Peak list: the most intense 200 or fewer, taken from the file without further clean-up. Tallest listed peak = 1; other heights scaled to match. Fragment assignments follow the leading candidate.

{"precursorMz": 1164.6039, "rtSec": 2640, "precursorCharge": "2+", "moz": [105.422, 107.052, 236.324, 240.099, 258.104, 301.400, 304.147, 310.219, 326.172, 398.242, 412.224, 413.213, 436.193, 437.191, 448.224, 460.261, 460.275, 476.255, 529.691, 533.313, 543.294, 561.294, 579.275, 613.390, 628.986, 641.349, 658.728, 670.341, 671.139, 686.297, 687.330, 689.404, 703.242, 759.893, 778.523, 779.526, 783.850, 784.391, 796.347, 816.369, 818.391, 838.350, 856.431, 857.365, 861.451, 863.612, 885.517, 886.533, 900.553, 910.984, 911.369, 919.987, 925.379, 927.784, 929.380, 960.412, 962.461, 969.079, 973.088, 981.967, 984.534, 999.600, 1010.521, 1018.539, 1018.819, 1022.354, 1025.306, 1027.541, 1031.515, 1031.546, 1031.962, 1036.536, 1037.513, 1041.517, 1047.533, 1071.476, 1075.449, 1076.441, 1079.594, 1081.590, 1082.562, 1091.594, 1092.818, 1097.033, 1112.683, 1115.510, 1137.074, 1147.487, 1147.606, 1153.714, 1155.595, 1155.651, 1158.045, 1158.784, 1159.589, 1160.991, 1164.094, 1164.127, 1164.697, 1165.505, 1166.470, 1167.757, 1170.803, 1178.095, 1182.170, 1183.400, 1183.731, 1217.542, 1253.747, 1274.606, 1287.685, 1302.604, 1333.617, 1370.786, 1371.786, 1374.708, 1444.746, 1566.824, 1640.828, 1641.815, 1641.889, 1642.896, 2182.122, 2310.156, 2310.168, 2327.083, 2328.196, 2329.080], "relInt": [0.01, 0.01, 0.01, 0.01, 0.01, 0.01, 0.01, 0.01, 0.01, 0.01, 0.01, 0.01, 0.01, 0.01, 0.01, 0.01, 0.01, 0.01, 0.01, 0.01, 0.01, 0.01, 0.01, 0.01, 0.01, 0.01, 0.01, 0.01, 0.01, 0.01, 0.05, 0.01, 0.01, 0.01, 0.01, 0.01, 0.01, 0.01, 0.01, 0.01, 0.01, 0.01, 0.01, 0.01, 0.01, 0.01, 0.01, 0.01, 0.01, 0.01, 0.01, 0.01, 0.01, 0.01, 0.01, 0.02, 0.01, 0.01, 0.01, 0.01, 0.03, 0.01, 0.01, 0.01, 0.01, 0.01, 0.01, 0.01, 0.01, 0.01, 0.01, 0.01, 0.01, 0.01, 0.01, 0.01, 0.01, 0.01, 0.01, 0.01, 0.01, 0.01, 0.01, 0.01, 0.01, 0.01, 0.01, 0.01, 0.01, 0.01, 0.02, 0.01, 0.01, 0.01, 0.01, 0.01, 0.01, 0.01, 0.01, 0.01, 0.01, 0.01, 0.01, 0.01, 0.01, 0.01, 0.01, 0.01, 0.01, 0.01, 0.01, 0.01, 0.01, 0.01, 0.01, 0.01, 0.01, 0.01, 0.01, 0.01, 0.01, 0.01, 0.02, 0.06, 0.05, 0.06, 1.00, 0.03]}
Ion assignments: 258.104 is y2-NH3+, 448.224 is b4+, 543.294 is b5-H2O+, 561.294 is b5+, 687.330 is y6+, 689.404 is b6+, 816.369 is y7+, 861.451 is b17-NH3++, 885.517 is b8+, 960.412 is y9+, 1018.539 is b20-H2O++, 1027.541 is b20++, 1075.449 is y10+, 1082.562 is b21-H2O++, 1155.595 is p-H2O++, 1217.542 is y12+, 1253.747 is b12+, 1641.889 is b16+, 1642.896 is b16+ isotope, 2182.122 is b21+, 2328.196 is p+
Leading candidate: YGLNIKPVILAADGSEPDLSQQ, probability 60%
Measured neutral mass: 2327.193 Da

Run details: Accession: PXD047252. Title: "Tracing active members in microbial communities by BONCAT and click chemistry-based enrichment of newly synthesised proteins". The study covers Saccharomyces cerevisiae and Escherichia coli str. K-12 substr. W3110. The proteins were cleaved with trypsin. Recorded on Bruker Daltonics timsTOF series.